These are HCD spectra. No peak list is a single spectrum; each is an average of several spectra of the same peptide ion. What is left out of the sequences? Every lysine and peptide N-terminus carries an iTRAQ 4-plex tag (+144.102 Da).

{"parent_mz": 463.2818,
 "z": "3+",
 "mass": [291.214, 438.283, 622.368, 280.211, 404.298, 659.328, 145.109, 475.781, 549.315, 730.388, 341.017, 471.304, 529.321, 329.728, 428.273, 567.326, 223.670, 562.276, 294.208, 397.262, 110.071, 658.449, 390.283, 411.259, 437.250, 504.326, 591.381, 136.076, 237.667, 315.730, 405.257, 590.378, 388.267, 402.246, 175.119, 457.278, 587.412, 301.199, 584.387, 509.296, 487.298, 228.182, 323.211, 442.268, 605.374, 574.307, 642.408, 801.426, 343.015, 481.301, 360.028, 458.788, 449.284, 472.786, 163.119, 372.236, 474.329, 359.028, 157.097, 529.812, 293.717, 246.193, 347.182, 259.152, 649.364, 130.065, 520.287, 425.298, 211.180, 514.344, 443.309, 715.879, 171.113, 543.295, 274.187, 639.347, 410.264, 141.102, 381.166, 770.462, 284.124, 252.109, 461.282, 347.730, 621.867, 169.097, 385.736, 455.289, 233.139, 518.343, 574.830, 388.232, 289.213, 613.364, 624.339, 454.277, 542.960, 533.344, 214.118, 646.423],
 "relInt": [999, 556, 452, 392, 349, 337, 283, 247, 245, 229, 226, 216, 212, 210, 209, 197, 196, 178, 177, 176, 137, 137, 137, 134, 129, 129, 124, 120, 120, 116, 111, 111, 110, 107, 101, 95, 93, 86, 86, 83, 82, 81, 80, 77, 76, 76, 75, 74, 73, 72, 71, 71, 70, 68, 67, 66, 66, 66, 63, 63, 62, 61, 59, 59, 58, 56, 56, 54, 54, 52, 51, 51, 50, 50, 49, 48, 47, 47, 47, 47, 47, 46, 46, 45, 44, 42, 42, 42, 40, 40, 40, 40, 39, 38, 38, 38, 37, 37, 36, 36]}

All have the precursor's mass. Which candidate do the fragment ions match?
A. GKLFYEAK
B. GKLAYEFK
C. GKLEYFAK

GKLAYEFK, option B.

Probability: 99%
Labelled peaks:
* 291.214 = y1
* 438.283 = y2
* 567.326 = y3
* 730.388 = y4
* 801.426 = y5
* 474.329 = b2
* 237.667 = b2^2+
* 587.412 = b3
* 294.208 = b3^2+
* 658.449 = b4
* 329.728 = b4^2+
* 411.259 = b5^2+
* 475.781 = b6^2+
* 549.315 = b7^2+
* 274.187 = y1-NH3
* 457.278 = precursor-H2O^3+
* 136.076 = immonium Y
* 145.109 = tag ion